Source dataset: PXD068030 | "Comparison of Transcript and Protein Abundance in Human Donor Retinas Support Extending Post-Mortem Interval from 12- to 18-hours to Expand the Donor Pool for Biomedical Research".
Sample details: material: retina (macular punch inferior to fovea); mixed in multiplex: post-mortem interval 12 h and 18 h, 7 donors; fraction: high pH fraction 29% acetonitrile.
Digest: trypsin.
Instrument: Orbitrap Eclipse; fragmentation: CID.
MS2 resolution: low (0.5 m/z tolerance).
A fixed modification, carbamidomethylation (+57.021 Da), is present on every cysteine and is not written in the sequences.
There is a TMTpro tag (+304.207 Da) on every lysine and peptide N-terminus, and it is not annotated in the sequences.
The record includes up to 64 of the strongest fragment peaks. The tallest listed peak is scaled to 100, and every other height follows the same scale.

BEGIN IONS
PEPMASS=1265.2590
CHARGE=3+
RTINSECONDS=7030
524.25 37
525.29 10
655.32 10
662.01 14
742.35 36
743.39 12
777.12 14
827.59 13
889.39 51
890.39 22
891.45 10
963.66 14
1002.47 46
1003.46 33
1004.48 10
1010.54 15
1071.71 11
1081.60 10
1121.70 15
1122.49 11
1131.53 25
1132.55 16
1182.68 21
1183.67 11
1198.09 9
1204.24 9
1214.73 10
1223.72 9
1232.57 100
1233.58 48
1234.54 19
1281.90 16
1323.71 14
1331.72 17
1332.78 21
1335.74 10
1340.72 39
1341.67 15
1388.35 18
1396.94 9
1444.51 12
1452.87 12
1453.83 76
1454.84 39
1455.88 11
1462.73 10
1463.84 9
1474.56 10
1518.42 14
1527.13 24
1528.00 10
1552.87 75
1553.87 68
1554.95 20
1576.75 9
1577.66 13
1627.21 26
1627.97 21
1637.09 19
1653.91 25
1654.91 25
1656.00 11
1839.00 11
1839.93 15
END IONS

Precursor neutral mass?
Computed: 3792.755 Da. Method: (m/z − 1.00728) × 3.

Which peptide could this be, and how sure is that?
SNLFEDATSALVTGQSYENMVTEIM[Oxidation]SMGYER
Est. probability: 95%

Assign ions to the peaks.
y4 (524.25), y4 isotope (525.29), y5 (655.32), y6 (742.35), y6 isotope (743.39), b12 2+ (777.12), b13 2+ (827.59), y7 (889.39), y7 isotope (890.39), b16 2+ (963.66), y8 (1002.47), y8 isotope (1003.46), b6 (1010.54), b7 (1081.60), y19 2+ (1121.70), y9 (1131.53), y9 isotope (1132.55), b8 (1182.68), b8 isotope (1183.67), y10 (1232.57), y10 isotope (1233.58), b21 2+ (1281.90), y11 (1331.72), b10 (1340.72), b10 isotope (1341.67), b23 2+ (1396.94), b11 (1453.83), b11 isotope (1454.84), y12 (1462.73), y12 isotope (1463.84), b12 (1552.87), b12 isotope (1553.87), y13 (1576.75), b13 (1653.91), b13 isotope (1654.91), b15 (1839.00), b15 isotope (1839.93)

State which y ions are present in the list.
y4, y5, y6, y7, y8, y9, y10, y11, y12, y13 and y19.

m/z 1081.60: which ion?
The annotation at m/z 1081.60 is b7, which stands for the first 7 residues (SNLFEDA), charge 1+.